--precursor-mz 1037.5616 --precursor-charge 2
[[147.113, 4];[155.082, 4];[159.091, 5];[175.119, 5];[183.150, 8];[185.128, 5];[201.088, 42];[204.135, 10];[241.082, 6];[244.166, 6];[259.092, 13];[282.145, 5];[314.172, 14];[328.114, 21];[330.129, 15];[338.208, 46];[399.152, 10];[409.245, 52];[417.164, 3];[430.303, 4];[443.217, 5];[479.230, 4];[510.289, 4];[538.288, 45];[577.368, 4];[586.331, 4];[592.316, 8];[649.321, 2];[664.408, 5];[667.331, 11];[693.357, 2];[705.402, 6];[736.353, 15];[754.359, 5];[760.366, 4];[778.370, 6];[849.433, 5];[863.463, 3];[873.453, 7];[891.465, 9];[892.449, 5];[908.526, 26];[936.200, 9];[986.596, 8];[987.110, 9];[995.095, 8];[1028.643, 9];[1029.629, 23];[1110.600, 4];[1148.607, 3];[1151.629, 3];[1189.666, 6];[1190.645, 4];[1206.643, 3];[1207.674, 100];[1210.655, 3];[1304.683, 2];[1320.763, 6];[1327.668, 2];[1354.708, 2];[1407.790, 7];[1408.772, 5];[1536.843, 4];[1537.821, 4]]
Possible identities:
1) [Gln->pyro-Glu]-QLLAEESLPTTPFSFILGK (confidence 99%)
Modifications: cyclisation to pyroglutamate on the N-terminus
Formula: C98H152N20O29
Error: +2.5 ppm
Cleavages seen: 12 of 18
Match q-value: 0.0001
From protein: WD repeat-containing protein 75 (Wdr75, Q3U821)
Protein positions: 682-700
Organism: Mus musculus
Stretches of unproven order: Q1-L3, P9-T11, P12-F13
Identified fragments:
[[147.113, 4] "y1";[155.082, 4] "?";[159.091, 5] "?";[175.119, 5] "?";[183.150, 8] "?";[185.128, 5] "int(LA)";[201.088, 42] "int(AE)";[204.135, 10] "y2";[241.082, 6] "int(EE-H2O)";[244.166, 6] "?";[259.092, 13] "int(EE)";[282.145, 5] "?";[314.172, 14] "int(LAE)";[328.114, 21] "?";[330.129, 15] "int(AEE)";[338.208, 46] "b3";[399.152, 10] "?";[409.245, 52] "b4";[417.164, 3] "int(AEES)";[430.303, 4] "y4";[443.217, 5] "int(LAEE)";[479.230, 4] "int(PFSF)";[510.289, 4] "a5";[538.288, 45] "b5";[577.368, 4] "y5";[586.331, 4] "?";[592.316, 8] "int(PFSFI)";[649.321, 2] "b6-H2O";[664.408, 5] "y6";[667.331, 11] "b6";[693.357, 2] "?";[705.402, 6] "int(PFSFIL)";[736.353, 15] "b7-H2O";[754.359, 5] "b7";[760.366, 4] "?";[778.370, 6] "?";[849.433, 5] "b8-H2O";[863.463, 3] "?";[873.453, 7] "?";[891.465, 9] "?";[892.449, 5] "?";[908.526, 26] "y8";[936.200, 9] "?";[986.596, 8] "?";[987.110, 9] "?";[995.095, 8] "?";[1028.643, 9] "?";[1029.629, 23] "?";[1110.600, 4] "?";[1148.607, 3] "?";[1151.629, 3] "?";[1189.666, 6] "y11-H2O";[1190.645, 4] "y11-NH3";[1206.643, 3] "?";[1207.674, 100] "y11";[1210.655, 3] "?";[1304.683, 2] "?";[1320.763, 6] "y12";[1327.668, 2] "?";[1354.708, 2] "?";[1407.790, 7] "y13";[1408.772, 5] "?";[1536.843, 4] "y14";[1537.821, 4] "?"]

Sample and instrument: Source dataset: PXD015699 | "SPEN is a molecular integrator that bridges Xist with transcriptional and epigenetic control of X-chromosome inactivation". The sample under study is from Mus musculus. Sample conditions: material: nuclear extract; extract: GFP-trap immunoprecipitate. The peptides result from digestion with trypsin. The instrument was Q Exactive HF-X, and the fragmentation method was HCD.